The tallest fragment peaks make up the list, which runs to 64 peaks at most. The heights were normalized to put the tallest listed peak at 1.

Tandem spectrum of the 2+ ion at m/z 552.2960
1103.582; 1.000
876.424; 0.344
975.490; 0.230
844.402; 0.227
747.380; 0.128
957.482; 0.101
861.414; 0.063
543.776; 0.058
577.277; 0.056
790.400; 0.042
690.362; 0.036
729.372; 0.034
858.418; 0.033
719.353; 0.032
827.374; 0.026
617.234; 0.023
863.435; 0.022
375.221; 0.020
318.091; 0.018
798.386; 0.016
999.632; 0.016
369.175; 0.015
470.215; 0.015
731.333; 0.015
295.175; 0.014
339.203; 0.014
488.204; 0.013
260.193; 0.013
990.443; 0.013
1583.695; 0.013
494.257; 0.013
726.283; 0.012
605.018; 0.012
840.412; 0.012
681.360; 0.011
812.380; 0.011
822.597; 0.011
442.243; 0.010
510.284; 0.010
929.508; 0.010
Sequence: KVEGISDDLK, probability 99%
Precursor error: -8.7 ppm | Cleavages seen: 8 of 9 | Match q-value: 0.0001 | Source protein: proline--tRNA ligase (PDIGIT_LOCUS1736, A0A9W4XHH2) | Residues: 362-371 | Taxon: Periconia digitata | Precursor neutral mass: 1102.577 Da | Order not fixed by the main ion series: S6-D7
Ions assigned: 1103.582 -> prec; 876.424 -> y8; 975.490 -> y9; 844.402 -> b8; 747.380 -> y7; 957.482 -> b9; 577.277 -> y5; 690.362 -> y6; 729.372 -> b7; 858.418 -> y8-H2O; 827.374 -> b8-NH3; 375.221 -> y3; 318.091 -> internal SDD; 339.203 -> b3-H2O; 260.193 -> y2; 510.284 -> b5-NH3

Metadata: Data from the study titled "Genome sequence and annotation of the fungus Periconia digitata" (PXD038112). The sample was taken from Periconia digitata. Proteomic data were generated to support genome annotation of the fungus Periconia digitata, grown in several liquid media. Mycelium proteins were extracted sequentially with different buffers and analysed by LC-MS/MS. The enzyme used for digestion was trypsin. The measurements were made on timsTOF Pro.